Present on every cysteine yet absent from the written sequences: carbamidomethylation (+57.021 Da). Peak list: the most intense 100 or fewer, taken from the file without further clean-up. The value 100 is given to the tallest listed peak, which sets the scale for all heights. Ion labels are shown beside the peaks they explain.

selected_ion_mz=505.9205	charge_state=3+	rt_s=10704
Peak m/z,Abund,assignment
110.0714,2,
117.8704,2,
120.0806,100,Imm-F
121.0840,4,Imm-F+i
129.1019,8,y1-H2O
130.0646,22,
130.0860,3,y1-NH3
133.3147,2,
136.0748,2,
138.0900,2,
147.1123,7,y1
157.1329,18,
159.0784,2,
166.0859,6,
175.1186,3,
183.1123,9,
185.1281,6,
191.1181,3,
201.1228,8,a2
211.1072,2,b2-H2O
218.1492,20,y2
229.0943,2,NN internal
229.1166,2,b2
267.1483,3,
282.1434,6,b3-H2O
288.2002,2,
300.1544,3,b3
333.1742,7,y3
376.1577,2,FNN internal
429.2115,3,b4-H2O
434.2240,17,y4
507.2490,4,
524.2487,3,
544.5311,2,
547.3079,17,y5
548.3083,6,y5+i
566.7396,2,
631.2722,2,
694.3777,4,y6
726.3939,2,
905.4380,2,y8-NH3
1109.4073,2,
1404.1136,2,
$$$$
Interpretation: EVAFFNNFLTDAK 0.99
Elemental formula: C71H102N16O21; Intensity explained: 68%; Bond coverage: 8 of 12; Precursor neutral mass: 1514.740 Da

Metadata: Species sampled: Homo sapiens. The sample: strain: K562; treatment: none (nuclear proteome); extract: nuclear extract, FASP digest; method: label-free, SAX fractionation; fraction: SAX pH 5. The proteins had been digested by trypsin. Fragmentation technique: HCD.